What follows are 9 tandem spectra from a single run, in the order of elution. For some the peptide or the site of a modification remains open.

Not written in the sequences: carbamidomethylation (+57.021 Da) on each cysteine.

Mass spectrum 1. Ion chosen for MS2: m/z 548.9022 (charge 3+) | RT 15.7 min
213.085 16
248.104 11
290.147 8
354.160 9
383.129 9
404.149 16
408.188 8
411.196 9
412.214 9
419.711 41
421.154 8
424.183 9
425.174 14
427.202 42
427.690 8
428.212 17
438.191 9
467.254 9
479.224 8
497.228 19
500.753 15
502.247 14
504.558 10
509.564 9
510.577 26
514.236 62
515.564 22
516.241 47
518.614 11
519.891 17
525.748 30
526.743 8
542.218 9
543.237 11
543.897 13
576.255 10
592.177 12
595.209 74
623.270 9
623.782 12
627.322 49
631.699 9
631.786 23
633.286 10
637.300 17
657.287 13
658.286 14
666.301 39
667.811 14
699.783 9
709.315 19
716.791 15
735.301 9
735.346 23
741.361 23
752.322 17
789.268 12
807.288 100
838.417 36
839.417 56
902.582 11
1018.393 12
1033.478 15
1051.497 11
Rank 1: SKS(ph)PDPDPNLSHDR
Conf.: 95%
Not ruled out: n/a
Error: -5.7 ppm
Stretches of unproven order: K2-S3, P4-D5, P6-D7, D13-R14
Fragment ions:
  290.147 y2
  427.202 y3
  514.236 y4
  627.322 y5
  741.361 y6
  838.417 y7
  419.711 y7(2+)
  525.748 y9(2+)
  631.786 y11(2+)
  519.891 y13(3+)
  383.129 b3
  595.209 b5
  807.288 b7
  404.149 b7(2+)
  1018.393 b9
  411.196 y7-NH3(2+)
  623.270 y11-NH3(2+)
  666.301 y12-H3PO4(2+)
  497.228 b5-H3PO4
  709.315 b7-H3PO4
  789.268 b7-H2O
  1033.478 b10-H3PO4
  516.241 p-H3PO4(3+)
  543.237 p-NH3(3+)
  213.085 int PD
  412.214 int PNLS
  424.183 int PDPN

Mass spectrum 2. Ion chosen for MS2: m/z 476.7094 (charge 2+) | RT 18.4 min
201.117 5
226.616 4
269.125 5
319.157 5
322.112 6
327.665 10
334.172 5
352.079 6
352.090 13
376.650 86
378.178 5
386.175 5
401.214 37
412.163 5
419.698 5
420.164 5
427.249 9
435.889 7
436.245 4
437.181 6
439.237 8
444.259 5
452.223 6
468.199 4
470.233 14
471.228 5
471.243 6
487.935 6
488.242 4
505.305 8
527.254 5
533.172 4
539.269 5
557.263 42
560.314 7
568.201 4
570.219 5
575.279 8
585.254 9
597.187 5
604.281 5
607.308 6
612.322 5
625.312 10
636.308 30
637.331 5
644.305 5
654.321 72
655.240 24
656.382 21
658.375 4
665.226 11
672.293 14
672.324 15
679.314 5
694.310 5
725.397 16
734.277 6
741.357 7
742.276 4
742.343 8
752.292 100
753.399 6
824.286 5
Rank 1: SLPSS(ph)PER
Conf.: 90%
Not ruled out: SLPS(ph)SPER [10%]
Too few site-determining ions to place the modification firmly.
Error: -2.1 ppm
Stretches of unproven order: S1-L2, S4-S5, P6-R8
Fragment ions for the first candidate:
  401.214 y3
  655.240 y5
  752.292 y6
  376.650 y6(2+)
  470.233 y4-H3PO4
  557.263 y5-H3PO4
  654.321 y6-H3PO4
  734.277 y6-H2O
  327.665 y6-H3PO4(2+)
  468.199 p-NH3(2+)
  352.090 int PSS(ph)

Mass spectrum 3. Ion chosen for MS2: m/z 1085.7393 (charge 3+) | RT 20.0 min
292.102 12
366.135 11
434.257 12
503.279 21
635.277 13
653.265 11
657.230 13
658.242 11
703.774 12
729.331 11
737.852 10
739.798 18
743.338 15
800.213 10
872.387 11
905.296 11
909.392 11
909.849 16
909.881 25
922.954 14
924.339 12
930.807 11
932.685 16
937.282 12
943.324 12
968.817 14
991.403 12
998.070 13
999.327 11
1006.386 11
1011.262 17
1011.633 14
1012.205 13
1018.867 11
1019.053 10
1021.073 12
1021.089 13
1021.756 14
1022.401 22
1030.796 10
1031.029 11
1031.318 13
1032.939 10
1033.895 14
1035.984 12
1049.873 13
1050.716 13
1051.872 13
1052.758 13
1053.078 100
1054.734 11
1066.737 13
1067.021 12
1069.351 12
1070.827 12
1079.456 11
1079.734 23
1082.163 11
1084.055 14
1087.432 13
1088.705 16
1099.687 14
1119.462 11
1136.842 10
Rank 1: no reliable match

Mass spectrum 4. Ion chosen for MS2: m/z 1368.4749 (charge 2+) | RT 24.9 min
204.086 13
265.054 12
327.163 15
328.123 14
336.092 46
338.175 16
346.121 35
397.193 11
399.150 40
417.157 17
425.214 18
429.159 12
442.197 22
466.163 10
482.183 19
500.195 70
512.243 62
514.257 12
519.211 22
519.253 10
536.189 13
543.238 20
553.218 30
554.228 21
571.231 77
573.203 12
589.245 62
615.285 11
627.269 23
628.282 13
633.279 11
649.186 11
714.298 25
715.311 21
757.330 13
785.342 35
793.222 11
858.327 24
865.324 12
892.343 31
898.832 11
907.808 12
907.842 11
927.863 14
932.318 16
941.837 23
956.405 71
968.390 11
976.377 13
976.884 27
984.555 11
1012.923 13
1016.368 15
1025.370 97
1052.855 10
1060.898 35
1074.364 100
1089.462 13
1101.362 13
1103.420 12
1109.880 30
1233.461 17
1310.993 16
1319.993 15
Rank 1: DETATAPAS(ph)PTTDS(ph)CDGNASDSSYR
Conf.: 65%
Not ruled out: DETATAPAS(ph)PTT(ph)DSCDGNASDSSYR [10%]; DETATAPASPTT(ph)DS(ph)CDGNASDSSYR [10%]; DETATAPASPT(ph)TDS(ph)CDGNASDSSYR [5%]
Too few site-determining ions to place the modification firmly.
Fragment ions for the first candidate:
  425.214 y3
  512.243 y4
  627.269 y5
  714.298 y6
  785.342 y7
  956.405 y9
  1074.364 y19(2+)
  1109.880 y20(2+)
  1310.993 y24(2+)
  346.121 b3
  417.157 b4
  589.245 b6
  757.330 b8
  1025.370 y19-H3PO4(2+)
  1060.898 y20-H3PO4(2+)
  1101.362 y20-NH3(2+)
  399.150 b4-H2O
  500.195 b5-H2O
  571.231 b6-H2O
  336.092 int PAS(ph)

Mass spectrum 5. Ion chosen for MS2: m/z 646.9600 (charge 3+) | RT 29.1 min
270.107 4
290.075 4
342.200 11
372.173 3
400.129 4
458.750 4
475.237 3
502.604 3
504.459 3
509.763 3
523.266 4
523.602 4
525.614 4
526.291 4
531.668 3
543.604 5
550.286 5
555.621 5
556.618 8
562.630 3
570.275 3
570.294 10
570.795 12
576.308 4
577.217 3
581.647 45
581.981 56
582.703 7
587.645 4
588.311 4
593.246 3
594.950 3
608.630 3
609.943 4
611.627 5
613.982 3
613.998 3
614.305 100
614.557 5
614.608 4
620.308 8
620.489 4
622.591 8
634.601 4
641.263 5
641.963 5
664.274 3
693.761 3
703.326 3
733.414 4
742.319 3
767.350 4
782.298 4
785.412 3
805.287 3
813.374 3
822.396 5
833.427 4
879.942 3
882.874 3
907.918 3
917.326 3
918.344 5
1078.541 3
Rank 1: S(ph)VS(ph)PLRPETEARPPSR
Conf.: 85%
Not ruled out: n/a
Error: -9.3 ppm
Stretches of unproven order: S1-R6, P7-E10, P13-S15
Fragment ions:
  342.200 y6(2+)
  570.294 y10(2+)
  664.274 b11(2+)
  742.319 b12(2+)
  882.874 b15(2+)
  782.298 b6-H2O
  614.305 p-H3PO4(3+)
  570.795 y10(2+)+i

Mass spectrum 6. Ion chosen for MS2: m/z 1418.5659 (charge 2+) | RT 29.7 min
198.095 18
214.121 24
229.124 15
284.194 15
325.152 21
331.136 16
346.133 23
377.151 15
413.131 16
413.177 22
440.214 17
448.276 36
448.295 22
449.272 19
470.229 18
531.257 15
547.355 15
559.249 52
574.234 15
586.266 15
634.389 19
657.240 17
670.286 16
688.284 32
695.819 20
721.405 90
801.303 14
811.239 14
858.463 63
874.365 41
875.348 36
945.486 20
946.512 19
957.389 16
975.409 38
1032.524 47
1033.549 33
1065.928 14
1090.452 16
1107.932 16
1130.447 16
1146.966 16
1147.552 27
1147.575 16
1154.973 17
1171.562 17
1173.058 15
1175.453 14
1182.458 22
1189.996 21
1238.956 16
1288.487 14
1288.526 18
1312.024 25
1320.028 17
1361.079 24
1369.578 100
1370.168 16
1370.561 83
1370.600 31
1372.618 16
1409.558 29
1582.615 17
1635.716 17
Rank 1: VNFS(ph)EEGETEEDDQDSSHSSVTTVK
Conf.: 95%
Not ruled out: n/a
Error: -2.5 ppm
Stretches of unproven order: V1-N2, F3-S4, E6-D12, D13-Q14, T22-K25
Fragment ions:
  448.276 y4
  547.355 y5
  634.389 y6
  721.405 y7
  858.463 y8
  945.486 y9
  1032.524 y10
  1147.552 y11
  695.819 y13(2+)
  1090.452 y20(2+)
  1154.973 y21(2+)
  1312.024 y23(2+)
  214.121 b2
  657.240 b5
  1372.618 y13-H2O
  1320.028 y24-H3PO4(2+)
  559.249 b5-H3PO4
  688.284 b6-H3PO4
  874.365 b8-H3PO4
  975.409 b9-H3PO4
  1369.578 p-H3PO4(2+)
  1409.558 p-H2O(2+)

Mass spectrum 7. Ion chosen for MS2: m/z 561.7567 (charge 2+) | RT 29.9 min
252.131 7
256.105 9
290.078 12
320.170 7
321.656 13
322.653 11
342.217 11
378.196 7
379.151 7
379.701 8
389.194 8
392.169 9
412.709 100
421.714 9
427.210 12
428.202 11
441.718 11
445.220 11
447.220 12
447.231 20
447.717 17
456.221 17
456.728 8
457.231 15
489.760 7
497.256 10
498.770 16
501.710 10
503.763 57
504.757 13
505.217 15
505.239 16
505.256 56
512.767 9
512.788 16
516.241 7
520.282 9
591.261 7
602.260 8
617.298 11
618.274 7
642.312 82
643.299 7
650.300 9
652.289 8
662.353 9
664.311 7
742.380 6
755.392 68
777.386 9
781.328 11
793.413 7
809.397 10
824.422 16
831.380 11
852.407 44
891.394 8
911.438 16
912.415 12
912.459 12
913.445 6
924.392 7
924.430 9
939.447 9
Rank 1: ISS(ph)IHLCGR
Conf.: 75%
Not ruled out: IS(ph)SIHLCGR [25%]
Too few site-determining ions to place the modification firmly.
Fragment ions for the first candidate:
  392.169 y3
  505.256 y4
  642.312 y5
  321.656 y5(2+)
  755.392 y6
  378.196 y6(2+)
  505.217 y8(2+)
  618.274 b5
  891.394 b7
  824.422 y7-H3PO4
  412.709 y7-H3PO4(2+)
  911.438 y8-H3PO4
  456.221 y8-H3PO4(2+)
  520.282 b5-H3PO4
  793.413 b7-H3PO4
  512.767 p-H3PO4(2+)

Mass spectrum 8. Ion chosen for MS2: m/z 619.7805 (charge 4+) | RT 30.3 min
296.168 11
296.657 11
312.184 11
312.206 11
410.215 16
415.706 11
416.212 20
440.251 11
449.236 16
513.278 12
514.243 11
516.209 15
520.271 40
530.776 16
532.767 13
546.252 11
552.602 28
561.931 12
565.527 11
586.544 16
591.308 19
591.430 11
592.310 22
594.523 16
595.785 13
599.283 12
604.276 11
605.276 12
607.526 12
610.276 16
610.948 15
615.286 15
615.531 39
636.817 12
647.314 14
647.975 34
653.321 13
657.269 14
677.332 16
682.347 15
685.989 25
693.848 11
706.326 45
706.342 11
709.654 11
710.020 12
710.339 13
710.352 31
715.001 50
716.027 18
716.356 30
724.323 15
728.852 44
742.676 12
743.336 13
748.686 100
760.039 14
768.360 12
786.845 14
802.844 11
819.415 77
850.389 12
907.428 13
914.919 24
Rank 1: TMTSNLEKSS(ph)QEQLLDAAHHR
Conf.: 80%
Not ruled out: TMTSNLEKS(ph)SQEQLLDAAHHR [15%]
Too few site-determining ions to place the modification firmly.
Fragment ions for the first candidate:
  312.184 y2
  449.236 y3
  520.271 y4
  591.308 y5
  706.342 y6
  819.415 y7
  410.215 y7(2+)
  530.776 y9(2+)
  850.389 y14(2+)
  914.919 y15(2+)
  610.276 y15(3+)
  647.975 y16(3+)
  685.989 y17(3+)
  715.001 y18(3+)
  748.686 y19(3+)
  594.523 y20(4+)
  693.848 y12-H3PO4(2+)
  615.286 p-H2O(4+)
  615.531 p-NH3(4+)
  416.212 int TSNL

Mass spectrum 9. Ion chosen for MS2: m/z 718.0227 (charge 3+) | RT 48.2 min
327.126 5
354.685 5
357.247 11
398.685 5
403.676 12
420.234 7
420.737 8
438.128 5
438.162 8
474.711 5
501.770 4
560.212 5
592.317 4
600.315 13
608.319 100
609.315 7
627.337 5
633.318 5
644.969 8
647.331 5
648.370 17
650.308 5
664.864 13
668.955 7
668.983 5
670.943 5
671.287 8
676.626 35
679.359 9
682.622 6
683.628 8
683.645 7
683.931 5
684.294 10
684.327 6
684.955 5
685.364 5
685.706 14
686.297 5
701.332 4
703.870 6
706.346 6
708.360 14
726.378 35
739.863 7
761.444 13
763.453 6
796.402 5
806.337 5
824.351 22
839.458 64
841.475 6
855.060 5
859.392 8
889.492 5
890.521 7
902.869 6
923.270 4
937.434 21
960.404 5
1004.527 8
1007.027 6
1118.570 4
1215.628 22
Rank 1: AS(ph)DKQTLLPNDQLYQPLK
Conf.: 80%
Not ruled out: ASDKQT(ph)LLPNDQLYQPLK [10%]
Too few site-determining ions to place the modification firmly.
Fragment ions for the first candidate:
  357.247 y3
  648.370 y5
  761.444 y6
  889.492 y7
  1004.527 y8
  1118.570 y9
  1215.628 y10
  608.319 y10(2+)
  664.864 y11(2+)
  824.351 b7
  937.434 b8
  726.378 b7-H3PO4
  806.337 b7-H2O
  403.676 b7-H2O(2+)
  839.458 b8-H3PO4
  420.234 b8-H3PO4(2+)
  647.331 b12-H3PO4(2+)
  703.870 b13-H3PO4(2+)
  685.364 p-H3PO4(3+)
  327.126 int PND

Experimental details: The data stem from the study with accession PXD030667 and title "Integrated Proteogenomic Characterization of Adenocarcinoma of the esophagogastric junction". Source organism: Homo sapiens. The digestion used trypsin. Spectra were acquired on autoflex.